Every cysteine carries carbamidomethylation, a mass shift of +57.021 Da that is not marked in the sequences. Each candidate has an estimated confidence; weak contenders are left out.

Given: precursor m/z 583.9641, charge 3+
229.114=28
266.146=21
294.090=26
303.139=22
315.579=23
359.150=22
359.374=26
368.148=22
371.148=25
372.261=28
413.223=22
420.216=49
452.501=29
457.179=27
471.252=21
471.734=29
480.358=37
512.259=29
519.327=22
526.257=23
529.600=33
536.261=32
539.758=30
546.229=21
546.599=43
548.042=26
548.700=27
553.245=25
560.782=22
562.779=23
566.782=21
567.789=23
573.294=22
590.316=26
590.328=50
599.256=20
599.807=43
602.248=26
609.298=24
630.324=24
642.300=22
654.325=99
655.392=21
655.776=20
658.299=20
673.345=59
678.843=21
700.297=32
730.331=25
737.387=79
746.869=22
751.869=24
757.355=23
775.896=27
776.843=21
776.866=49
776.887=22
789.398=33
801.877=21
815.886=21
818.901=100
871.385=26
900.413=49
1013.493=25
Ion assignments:
  420.216 y3 +WSK
  590.328 y5 +GI
  737.387 y6 +F
  673.345 y11^2+
  746.869 y12^2+ +F
  818.901 y14^2+ +SG
  900.413 b8
  1013.493 b9 +L
  609.298 b11^2+ +FG
  573.294 y5-NH3
  359.150 internal DKD
  457.179 internal GFHD
Hits:
1. LSGFHDKDLFGIWSK [0.99]
Modified residues: none | Elemental formula: C83H120N20O22 | Error: -10.4 ppm | Bonds covered: 8 of 14 | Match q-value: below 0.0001 | Precursor neutral mass: 1748.870 Da | Order not shown by the fragments: S2-G3, H5-D8, W13-K15

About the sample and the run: Conditions of this sample: organism: Macaca fascicularis; material: sperm. Proteins were subjected to digestion with trypsin. Measurements were performed with timsTOF Pro as the instrument.